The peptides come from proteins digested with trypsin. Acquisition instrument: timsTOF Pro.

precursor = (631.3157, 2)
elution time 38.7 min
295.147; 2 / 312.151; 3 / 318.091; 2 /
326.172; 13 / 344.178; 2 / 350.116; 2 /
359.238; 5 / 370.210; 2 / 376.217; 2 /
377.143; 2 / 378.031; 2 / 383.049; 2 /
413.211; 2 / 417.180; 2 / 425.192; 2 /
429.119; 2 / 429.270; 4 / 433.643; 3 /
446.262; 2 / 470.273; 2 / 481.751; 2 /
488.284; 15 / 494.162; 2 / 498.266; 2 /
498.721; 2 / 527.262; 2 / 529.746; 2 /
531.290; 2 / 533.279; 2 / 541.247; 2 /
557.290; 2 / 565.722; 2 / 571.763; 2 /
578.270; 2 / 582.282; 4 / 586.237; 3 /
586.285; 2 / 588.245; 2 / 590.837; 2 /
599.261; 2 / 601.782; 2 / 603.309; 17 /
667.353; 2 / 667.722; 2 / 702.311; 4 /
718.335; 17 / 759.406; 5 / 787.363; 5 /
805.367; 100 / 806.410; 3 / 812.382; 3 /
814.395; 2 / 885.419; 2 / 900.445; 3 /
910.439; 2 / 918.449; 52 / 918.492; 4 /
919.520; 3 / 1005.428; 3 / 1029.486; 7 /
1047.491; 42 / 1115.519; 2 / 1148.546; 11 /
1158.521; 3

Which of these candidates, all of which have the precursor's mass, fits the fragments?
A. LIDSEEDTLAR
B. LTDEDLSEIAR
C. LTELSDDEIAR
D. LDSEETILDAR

Answer: C

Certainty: 0.99
Labelled peaks: {"318.09": "int(SDD)", "326.17": "b3-H2O", "344.18": "b3", "359.24": "y3", "470.27": "y4-H2O", "488.28": "y4", "586.29": "y5-NH3", "603.31": "y5", "718.34": "y6", "787.36": "y7-H2O", "805.37": "y7", "900.45": "y8-H2O", "918.45": "y8", "1029.49": "y9-H2O", "1047.49": "y9", "1148.55": "y10"}